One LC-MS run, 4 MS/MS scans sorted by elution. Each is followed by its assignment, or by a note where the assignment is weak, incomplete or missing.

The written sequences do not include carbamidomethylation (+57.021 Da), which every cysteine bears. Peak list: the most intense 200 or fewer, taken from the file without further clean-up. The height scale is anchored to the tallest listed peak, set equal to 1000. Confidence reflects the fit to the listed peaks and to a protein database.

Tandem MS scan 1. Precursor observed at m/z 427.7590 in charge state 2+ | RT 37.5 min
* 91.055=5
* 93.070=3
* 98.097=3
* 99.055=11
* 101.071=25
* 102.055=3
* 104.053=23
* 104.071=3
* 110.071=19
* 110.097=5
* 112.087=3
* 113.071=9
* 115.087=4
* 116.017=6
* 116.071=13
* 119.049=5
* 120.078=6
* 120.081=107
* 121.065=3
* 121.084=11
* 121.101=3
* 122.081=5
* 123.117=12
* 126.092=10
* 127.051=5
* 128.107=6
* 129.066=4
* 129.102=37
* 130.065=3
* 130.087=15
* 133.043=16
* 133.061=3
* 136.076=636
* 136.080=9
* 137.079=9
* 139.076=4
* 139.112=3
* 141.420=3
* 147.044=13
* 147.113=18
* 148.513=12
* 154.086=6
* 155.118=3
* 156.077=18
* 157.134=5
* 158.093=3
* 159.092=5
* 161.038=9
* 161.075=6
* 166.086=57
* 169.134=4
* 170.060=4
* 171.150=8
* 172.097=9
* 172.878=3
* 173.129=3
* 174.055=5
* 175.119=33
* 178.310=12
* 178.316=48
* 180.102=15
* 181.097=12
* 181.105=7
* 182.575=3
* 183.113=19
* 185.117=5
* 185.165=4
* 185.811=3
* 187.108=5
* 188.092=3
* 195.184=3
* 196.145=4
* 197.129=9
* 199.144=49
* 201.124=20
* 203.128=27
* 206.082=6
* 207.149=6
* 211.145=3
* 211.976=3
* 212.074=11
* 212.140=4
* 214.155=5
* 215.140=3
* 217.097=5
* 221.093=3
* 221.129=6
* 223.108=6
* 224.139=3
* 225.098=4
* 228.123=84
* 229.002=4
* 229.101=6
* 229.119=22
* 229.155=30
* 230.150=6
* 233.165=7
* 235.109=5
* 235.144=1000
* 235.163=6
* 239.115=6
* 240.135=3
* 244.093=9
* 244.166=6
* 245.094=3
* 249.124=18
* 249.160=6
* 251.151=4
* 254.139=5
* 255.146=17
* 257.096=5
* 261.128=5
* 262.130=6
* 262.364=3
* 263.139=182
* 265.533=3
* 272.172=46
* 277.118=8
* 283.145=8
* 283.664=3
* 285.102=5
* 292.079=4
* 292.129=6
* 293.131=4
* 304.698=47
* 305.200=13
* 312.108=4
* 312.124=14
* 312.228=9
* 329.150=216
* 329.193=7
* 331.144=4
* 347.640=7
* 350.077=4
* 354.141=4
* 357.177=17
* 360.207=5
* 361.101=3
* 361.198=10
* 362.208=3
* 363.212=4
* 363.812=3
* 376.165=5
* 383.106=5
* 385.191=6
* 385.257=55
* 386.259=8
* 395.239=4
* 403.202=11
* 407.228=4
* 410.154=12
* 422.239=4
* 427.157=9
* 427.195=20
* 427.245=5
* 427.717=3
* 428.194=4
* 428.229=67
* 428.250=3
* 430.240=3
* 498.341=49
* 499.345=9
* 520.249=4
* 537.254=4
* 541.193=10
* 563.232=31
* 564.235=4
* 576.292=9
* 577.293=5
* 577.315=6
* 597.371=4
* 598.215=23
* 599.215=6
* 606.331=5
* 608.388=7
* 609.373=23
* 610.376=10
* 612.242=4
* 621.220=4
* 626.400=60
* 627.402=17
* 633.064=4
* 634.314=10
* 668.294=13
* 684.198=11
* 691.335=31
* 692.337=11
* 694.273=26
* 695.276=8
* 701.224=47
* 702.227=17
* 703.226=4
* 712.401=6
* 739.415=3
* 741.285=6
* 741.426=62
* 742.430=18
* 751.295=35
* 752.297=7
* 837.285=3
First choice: LDQILPR
Conf.: fairly confident, 90%
Other candidates: none found
Calculated monoisotopic mass: 853.5022 Da
Marked peaks: 101.071: Imm-Q | 112.087: Imm-R-NH3 | 158.093: y1-NH3 | 175.119: y1 | 201.124: a2 | 229.119: b2 | 255.146: y2-NH3 | 272.172: y2 | 357.177: b3 | 362.208: y6-H2O^2+ | 385.257: y3 | 386.259: y3 M+1 | 498.341: y4 | 499.345: y4 M+1 | 609.373: y5-NH3 | 610.376: y5-NH3 M+1 | 626.400: y5 | 627.402: y5 M+1 | 741.426: y6 | 742.430: y6 M+1

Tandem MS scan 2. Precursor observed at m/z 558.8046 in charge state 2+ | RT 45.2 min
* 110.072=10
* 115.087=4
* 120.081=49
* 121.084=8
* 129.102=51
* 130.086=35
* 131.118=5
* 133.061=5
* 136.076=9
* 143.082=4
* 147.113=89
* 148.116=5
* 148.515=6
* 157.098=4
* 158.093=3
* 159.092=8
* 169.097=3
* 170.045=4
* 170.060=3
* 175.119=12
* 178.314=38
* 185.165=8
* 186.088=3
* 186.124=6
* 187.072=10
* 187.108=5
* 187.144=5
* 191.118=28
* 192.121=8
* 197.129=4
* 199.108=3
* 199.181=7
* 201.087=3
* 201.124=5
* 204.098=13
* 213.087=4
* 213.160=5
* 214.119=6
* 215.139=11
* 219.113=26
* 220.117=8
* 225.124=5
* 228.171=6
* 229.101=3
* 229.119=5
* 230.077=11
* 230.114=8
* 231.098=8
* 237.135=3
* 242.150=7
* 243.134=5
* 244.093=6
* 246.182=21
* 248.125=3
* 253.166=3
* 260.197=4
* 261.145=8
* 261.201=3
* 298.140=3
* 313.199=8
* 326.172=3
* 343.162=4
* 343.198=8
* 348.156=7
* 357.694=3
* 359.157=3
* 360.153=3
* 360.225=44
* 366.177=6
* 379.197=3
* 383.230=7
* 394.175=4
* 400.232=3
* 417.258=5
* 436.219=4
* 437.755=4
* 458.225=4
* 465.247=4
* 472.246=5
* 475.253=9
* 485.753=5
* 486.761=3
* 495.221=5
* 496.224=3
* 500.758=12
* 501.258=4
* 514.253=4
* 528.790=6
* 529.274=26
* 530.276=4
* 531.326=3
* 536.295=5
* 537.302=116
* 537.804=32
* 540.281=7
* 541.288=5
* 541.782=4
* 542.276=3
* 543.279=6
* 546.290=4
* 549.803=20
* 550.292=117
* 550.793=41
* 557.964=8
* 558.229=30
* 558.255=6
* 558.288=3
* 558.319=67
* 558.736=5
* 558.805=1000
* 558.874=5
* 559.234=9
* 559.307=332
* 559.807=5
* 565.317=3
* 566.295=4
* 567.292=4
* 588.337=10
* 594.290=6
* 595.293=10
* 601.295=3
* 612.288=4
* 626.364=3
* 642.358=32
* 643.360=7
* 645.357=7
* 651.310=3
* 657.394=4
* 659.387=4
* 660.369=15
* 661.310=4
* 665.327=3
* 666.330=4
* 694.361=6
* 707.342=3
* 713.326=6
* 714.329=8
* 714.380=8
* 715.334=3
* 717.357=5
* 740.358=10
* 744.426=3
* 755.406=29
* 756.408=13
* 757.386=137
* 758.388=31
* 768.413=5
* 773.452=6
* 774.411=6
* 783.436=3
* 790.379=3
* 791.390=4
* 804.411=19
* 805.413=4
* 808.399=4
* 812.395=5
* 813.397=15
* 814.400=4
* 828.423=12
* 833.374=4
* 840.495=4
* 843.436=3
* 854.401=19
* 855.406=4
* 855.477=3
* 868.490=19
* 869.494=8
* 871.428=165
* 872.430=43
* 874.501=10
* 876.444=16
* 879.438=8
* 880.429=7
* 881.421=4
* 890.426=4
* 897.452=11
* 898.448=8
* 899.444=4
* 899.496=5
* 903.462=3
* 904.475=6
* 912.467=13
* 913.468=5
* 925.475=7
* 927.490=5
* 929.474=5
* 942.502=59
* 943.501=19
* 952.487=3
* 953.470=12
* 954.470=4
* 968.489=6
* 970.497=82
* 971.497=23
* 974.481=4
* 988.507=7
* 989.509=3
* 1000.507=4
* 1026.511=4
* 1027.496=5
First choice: [+43.0058]-LRSEIDNVK
Conf.: fairly confident, 85%
Other candidates: none found
Calculated monoisotopic mass: 1115.5935 Da; Taxon: Homo sapiens
Marked peaks: 129.102: a1 | 130.086: y1-NH3 | 147.113: y1 | 148.116: y1 M+1 | 157.098: b1 | 186.124: NV-CO internal | 201.124: ID-CO internal | 214.119: NV internal | 215.139: EI-CO internal | 225.124: EI-H2O internal | 228.171: y2-H2O | 229.119: ID internal | 230.077: DN internal | 243.134: EI internal | 246.182: y2 | 313.199: b2 | 343.162: IDN internal | 343.198: y3-NH3 | 360.225: y3 | 379.197: b6^2+ | 400.232: b3 | 436.219: b7^2+ | 458.225: y4-NH3 | 472.246: y8-NH3^2+ | 475.253: y4 | 485.753: b8^2+ | 529.274: b4 | 530.276: b4 M+1 | 549.803: p-H2O^2+ | 550.292: p-NH3^2+ | 550.793: p-NH3^2+ M+1 | 558.805: p^2+ | 559.307: p^2+ M+1 | 559.807: p^2+ M+2 | 588.337: y5 | 642.358: b5 | 643.360: b5 M+1 | 740.358: b6-NH3 | 757.386: b6 | 758.388: b6 M+1 | 804.411: y7 | 805.413: y7 M+1 | 843.436: a7 | 854.401: b7-NH3 | 855.406: b7-NH3 M+1 | 871.428: b7 | 872.430: b7 M+1 | 942.502: y8-H2O | 943.501: y8-H2O M+1 | 952.487: b8-H2O | 953.470: b8-NH3 | 954.470: b8-NH3 M+1 | 970.497: b8 | 971.497: b8 M+1

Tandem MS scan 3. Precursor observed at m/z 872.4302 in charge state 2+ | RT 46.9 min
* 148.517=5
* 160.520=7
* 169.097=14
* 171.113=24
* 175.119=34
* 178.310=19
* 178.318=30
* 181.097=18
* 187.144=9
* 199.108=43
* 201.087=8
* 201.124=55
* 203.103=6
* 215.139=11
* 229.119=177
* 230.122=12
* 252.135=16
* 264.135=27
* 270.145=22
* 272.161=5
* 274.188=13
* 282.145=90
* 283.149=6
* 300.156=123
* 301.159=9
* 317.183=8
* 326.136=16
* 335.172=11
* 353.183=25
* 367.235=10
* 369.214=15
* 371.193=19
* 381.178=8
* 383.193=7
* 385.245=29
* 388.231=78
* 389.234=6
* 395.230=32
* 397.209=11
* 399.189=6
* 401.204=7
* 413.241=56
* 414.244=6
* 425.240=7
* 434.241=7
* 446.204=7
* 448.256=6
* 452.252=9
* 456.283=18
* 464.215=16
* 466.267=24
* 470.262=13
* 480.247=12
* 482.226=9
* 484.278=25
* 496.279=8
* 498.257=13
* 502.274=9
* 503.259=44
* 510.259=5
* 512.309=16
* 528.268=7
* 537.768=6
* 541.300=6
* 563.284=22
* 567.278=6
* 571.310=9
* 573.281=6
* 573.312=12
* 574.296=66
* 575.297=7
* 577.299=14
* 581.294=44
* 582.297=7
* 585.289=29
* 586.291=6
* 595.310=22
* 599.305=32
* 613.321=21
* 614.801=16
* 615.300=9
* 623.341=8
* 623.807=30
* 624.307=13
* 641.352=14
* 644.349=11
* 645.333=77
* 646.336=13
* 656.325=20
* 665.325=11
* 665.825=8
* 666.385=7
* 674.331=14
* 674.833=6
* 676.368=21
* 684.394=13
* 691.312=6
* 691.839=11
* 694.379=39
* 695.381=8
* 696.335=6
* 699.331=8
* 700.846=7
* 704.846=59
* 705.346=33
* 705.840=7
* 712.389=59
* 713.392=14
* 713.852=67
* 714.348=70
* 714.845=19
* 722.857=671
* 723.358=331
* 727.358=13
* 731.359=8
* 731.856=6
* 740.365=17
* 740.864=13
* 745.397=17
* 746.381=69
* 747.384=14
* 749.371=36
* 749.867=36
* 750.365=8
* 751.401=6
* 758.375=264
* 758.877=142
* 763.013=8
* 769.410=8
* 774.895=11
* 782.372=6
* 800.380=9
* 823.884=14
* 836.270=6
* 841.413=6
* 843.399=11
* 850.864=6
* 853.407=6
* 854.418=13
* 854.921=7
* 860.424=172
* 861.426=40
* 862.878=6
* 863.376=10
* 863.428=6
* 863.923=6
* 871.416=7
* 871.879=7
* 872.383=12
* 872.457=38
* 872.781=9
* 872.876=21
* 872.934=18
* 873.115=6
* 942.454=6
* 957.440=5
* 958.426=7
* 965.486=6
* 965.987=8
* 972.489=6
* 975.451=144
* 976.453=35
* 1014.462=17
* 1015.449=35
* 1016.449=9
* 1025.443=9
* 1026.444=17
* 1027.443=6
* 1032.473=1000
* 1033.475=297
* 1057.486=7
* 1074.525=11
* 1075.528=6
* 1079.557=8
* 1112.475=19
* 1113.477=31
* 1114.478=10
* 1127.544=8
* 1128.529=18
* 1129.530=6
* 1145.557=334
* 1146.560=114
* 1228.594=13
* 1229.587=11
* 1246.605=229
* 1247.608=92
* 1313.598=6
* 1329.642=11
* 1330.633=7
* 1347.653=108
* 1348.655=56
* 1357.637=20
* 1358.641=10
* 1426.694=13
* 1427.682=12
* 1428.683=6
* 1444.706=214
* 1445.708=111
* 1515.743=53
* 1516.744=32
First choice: VEAPTTLGDNTAAN[+0.9840]NVR
Conf.: fairly confident, 95%
Other candidates: none found
Calculated monoisotopic mass: 1742.8435 Da; Taxon: Homo sapiens
Marked peaks: 169.097: AP internal | 171.113: LG internal | 175.119: y1 | 181.097: PT-H2O internal | 187.144: TL-CO internal | 199.108: PT internal | 201.087: EA internal | 201.124: a2 | 203.103: TT internal | 215.139: TL internal | 229.119: b2 | 230.122: b2 M+1 | 252.135: APT-H2O internal | 270.145: APT internal | 272.161: a3 | 274.188: y2 | 282.145: b3-H2O | 283.149: b3-H2O M+1 | 300.156: b3 | 301.159: b3 M+1 | 369.214: a4 | 371.193: APTT internal | 388.231: y3 | 389.234: y3 M+1 | 397.209: b4 | 399.189: EAPT internal | 413.241: PTTL internal | 414.244: PTTL internal M+1 | 470.262: a5 | 480.247: b5-H2O | 498.257: b5 | 503.259: y4 | 571.310: a6 | 573.281: y11^2+ | 574.296: y5 | 575.297: y5 M+1 | 581.294: b6-H2O | 582.297: b6-H2O M+1 | 585.289: PTTLGD internal | 586.291: PTTLGD internal M+1 | 599.305: b6 | 614.801: y12-H2O^2+ | 615.300: y12-H2O^2+ M+1 | 623.807: y12^2+ | 624.307: y12^2+ M+1 | 645.333: y6 | 646.336: y6 M+1 | 665.325: y13-H2O^2+ | 665.825: y13-H2O^2+ M+1 | 674.331: y13^2+ | 674.833: y13^2+ M+1 | 684.394: a7 | 694.379: b7-H2O | 695.381: b7-H2O M+1 | 712.389: b7 | 713.392: b7 M+1 | 713.852: y14-H2O^2+ | 714.348: y14-NH3^2+ | 714.845: y14-NH3^2+ M+1 | 722.857: y14^2+ | 723.358: y14^2+ M+1 | 746.381: y7 | 747.384: y7 M+1 | 749.371: y15-H2O^2+ | 749.867: y15-NH3^2+ | 750.365: y15-NH3^2+ M+1 | 751.401: b8-H2O | 758.375: y15^2+ | 758.877: y15^2+ M+1 | 769.410: b8 | 843.399: y8-NH3 | 860.424: y8 | 861.426: y8 M+1 | 863.428: p-H2O^2+ | 863.923: p-H2O^2+ M+1 | 957.440: y9-H2O | 958.426: y9-NH3 | 975.451: y9 | 976.453: y9 M+1 | 1014.462: y10-H2O | 1015.449: y10-NH3 | 1016.449: y10-NH3 M+1 | 1032.473: y10 | 1033.475: y10 M+1 | 1127.544: y11-H2O | 1128.529: y11-NH3 | 1129.530: y11-NH3 M+1 | 1145.557: y11 | 1146.560: y11 M+1 | 1228.594: y12-H2O | 1246.605: y12 | 1247.608: y12 M+1 | 1329.642: y13-H2O | 1347.653: y13 | 1348.655: y13 M+1 | 1426.694: y14-H2O | 1444.706: y14 | 1445.708: y14 M+1 | 1515.743: y15 | 1516.744: y15 M+1

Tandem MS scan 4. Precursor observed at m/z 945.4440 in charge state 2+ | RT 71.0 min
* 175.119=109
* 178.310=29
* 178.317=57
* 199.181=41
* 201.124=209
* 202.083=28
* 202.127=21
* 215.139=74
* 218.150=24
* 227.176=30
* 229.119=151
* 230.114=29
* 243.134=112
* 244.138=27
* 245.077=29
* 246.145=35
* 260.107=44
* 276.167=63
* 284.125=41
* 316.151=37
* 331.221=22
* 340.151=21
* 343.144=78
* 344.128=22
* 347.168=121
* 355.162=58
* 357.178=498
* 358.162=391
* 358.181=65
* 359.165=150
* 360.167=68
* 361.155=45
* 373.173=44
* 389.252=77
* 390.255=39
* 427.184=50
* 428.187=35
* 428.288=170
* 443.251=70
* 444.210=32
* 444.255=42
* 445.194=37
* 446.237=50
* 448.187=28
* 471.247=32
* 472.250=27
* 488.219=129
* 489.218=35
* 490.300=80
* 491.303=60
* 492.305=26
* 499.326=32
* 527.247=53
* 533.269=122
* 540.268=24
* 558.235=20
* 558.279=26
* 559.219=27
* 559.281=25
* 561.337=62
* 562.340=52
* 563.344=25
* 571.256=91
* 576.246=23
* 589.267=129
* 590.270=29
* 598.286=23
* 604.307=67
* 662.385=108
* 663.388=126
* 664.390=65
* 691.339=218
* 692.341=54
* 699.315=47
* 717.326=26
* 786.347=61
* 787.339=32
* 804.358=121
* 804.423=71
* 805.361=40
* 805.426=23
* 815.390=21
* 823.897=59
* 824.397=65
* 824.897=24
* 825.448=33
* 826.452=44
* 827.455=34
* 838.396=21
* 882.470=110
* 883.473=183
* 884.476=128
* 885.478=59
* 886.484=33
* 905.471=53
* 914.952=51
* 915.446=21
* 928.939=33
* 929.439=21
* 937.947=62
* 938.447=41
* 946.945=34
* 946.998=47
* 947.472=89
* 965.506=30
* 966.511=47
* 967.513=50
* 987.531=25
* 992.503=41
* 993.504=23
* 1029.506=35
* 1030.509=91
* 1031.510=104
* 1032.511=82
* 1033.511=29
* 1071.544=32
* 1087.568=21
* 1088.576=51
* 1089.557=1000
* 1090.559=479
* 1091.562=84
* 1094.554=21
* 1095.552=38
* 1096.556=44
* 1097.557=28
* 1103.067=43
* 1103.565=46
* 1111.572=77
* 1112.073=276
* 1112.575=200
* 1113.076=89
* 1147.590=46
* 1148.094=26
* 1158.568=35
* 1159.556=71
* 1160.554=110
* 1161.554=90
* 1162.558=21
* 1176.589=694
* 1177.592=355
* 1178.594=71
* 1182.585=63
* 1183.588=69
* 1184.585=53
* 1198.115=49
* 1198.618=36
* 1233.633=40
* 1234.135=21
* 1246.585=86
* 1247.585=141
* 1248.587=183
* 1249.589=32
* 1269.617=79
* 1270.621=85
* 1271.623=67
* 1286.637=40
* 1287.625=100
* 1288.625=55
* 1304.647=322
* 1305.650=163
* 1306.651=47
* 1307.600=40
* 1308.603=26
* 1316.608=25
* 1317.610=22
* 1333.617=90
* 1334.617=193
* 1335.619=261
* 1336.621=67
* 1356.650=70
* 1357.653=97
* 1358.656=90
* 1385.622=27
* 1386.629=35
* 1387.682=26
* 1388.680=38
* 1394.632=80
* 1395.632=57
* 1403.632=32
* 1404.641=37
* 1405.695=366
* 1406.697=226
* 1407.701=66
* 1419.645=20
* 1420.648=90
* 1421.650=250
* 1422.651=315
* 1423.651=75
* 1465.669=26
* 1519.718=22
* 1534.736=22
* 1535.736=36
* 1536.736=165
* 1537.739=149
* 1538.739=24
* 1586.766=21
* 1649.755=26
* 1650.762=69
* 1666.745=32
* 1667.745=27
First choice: unassigned

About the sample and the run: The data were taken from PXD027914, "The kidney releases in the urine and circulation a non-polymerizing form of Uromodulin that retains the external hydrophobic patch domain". Sample species: Homo sapiens. Recorded for this sample: method: Orbitrap Fusion Lumos, trypsin digest, EThcD. Enzyme: trypsin. The fragmentation method was HCD.